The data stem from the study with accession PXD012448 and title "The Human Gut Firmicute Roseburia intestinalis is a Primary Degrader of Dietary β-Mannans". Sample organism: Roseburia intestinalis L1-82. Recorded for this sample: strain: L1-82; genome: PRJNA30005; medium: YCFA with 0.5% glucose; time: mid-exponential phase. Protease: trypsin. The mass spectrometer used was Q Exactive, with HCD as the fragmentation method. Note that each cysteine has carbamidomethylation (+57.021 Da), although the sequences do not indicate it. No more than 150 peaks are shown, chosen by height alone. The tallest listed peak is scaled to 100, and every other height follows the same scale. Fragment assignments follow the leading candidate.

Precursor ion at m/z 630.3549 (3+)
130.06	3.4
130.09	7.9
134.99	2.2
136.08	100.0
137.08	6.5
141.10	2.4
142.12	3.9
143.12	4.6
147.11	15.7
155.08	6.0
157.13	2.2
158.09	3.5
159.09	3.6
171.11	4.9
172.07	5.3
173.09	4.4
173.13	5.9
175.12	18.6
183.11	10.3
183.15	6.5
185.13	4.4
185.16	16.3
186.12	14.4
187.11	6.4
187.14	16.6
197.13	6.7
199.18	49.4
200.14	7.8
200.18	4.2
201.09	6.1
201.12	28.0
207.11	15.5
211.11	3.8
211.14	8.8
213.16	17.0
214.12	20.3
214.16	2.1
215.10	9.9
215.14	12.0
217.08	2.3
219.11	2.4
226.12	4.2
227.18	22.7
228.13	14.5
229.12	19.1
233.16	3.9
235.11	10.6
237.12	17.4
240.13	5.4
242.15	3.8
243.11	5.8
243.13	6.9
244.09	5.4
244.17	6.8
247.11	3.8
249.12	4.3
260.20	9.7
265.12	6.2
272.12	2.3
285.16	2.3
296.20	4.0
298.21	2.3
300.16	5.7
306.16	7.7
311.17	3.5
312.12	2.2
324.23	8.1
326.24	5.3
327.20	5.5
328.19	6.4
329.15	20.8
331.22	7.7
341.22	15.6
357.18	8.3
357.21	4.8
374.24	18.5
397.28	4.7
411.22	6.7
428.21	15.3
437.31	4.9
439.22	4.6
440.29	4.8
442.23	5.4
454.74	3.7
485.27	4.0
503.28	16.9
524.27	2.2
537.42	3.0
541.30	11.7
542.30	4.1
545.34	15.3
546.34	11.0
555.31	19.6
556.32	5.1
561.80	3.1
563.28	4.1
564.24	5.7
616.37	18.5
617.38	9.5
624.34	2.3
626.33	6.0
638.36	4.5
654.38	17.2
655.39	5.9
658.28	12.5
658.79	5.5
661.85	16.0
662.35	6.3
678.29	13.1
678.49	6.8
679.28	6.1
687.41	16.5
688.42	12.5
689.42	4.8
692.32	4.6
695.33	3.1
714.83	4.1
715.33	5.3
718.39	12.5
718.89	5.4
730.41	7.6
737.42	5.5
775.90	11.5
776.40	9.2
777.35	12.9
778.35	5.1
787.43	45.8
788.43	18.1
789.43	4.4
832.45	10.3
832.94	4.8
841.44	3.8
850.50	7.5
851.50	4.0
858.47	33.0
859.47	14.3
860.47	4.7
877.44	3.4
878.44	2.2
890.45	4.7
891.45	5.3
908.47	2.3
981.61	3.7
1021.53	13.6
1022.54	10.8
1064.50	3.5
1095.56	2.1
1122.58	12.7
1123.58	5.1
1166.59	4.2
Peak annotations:
147.11 → y1
260.20 → y2
374.24 → y3
503.28 → y4
616.37 → y5
730.41 → y6
787.43 → y7
858.47 → y8
1021.53 → y9
1122.58 → y10
227.18 → b2
341.22 → b3
440.29 → b4
555.31 → b5
654.38 → b6
130.09 → y1-NH3
357.21 → y3-NH3
485.27 → y4-H2O
841.44 → y8-NH3
850.50 → b8-H2O
199.18 → a2
243.11 → internal AGN
285.16 → internal GNL
327.20 → internal INV
328.19 → internal DVL
329.15 → internal NVD
357.18 → internal NLE
428.21 → internal NVDV
442.23 → internal INVD
136.08 → imm. Y
137.08 → imm. Y 13C
200.18 → a2 13C
556.32 → b5 13C
617.38 → y5 13C
655.39 → b6 13C
788.43 → y7 13C
789.43 → y7 13C2
851.50 → b8-H2O 13C
859.47 → y8 13C
860.47 → y8 13C2
1022.54 → y9 13C
1123.58 → y10 13C
Shortlist:
- IINVDVLTYAGNLENLK (almost certain)
Modifications: none
Theoretical neutral mass: 1888.0306 Da
Error: +6.5 ppm
Backbone bonds with an ion: 15 of 16
Precursor neutral mass: 1888.043 Da
Residues the ladder does not order: none